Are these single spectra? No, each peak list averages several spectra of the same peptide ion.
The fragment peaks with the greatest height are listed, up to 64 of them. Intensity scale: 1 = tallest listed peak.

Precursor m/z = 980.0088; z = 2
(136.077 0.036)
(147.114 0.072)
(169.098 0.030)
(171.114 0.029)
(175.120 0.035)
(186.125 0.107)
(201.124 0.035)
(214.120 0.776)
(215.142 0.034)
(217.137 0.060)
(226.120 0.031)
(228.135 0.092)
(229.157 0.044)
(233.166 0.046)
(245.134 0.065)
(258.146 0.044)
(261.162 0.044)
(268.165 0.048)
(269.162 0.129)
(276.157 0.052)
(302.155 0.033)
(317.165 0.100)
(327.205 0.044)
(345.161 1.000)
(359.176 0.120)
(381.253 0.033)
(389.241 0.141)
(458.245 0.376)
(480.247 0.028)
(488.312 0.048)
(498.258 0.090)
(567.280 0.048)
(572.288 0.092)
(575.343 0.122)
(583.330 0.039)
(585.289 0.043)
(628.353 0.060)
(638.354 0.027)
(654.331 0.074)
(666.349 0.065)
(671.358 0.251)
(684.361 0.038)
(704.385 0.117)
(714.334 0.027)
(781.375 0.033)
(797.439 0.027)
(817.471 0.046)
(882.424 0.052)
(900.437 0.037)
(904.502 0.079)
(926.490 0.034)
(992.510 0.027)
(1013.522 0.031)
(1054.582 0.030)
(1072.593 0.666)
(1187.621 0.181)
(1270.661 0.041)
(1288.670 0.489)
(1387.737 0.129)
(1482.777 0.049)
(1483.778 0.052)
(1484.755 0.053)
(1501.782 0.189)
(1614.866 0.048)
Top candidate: [+43.0058]-GLMLNVTDPASIESVLEK
Confidence: 0.99
Lower-ranked matches: -
PTMs: carbamylation on the N-terminus | Chemical formula: C84H143N21O30S | Theoretical neutral mass: 1958.0030 Da | Explained intensity: 84% | Backbone bonds with an ion: 15 of 17 | Protein: 3-oxoacyl-[acyl-carrier-protein] reductase FabG (fabG, P0AEK2) | Organism: Escherichia coli | Residues the ladder does not order: G1-L2, P9-A10
Ions assigned:
ion	m/z
y1	147.11
int(PA)	169.10
a2	186.13
int(VT)	201.12
b2	214.12
int(LM-28)	217.14
int(LN)	228.14
int(LM)	245.13
y2-18	258.15
y2	276.16
a3	317.17
int(LNV)	327.21
b3	345.16
int(MLN)	359.18
y3	389.24
b4	458.25
y4	488.31
int(PASIE)	498.26
b5	572.29
y5	575.34
int(PASIES)	585.29
b6-17	654.33
b6	671.36
y6	704.39
y7	817.47
y8	904.50
y10-18	1054.58
y10	1072.59
y11	1187.62
y12-18	1270.66
y12	1288.67
y13	1387.74
y14-18	1483.78
y14-17	1484.76
y14	1501.78
y15	1614.87

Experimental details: organism=Escherichia coli. Fragmentation was carried out by HCD.